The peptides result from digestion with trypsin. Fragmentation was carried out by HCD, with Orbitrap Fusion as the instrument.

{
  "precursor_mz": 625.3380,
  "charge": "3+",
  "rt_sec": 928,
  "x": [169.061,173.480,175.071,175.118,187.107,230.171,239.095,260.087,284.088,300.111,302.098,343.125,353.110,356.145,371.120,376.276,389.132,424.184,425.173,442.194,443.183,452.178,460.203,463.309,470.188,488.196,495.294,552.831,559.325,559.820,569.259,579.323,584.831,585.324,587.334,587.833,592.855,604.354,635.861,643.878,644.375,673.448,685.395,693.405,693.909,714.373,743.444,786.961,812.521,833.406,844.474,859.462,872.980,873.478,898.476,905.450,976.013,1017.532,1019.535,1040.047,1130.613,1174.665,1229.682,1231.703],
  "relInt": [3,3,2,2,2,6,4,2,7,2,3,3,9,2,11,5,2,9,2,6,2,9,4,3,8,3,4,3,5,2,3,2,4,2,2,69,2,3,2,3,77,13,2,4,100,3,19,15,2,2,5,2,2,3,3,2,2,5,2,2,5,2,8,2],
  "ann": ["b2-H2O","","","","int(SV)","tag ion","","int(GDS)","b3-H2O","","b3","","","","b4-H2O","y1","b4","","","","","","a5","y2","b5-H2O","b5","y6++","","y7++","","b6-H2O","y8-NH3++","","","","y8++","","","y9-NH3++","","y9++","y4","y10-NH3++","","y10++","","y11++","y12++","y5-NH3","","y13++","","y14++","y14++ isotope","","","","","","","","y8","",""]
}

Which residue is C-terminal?
Lysine, written K.

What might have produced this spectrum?
EGDSVVIGQC[Carbamidomethyl]RPLSK[TMT6plex]
P(correct): 99%
Not ruled out: none close

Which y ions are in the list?
y1, y2, y4, y6, y7, y8, y9, y10, y11, y12, y13 and y14.

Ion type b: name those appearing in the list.
b3, b4 and b5.

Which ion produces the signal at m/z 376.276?
The ion at m/z 376.276 is y1, corresponding to the last residue (K), charge 1+.

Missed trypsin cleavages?
Zero.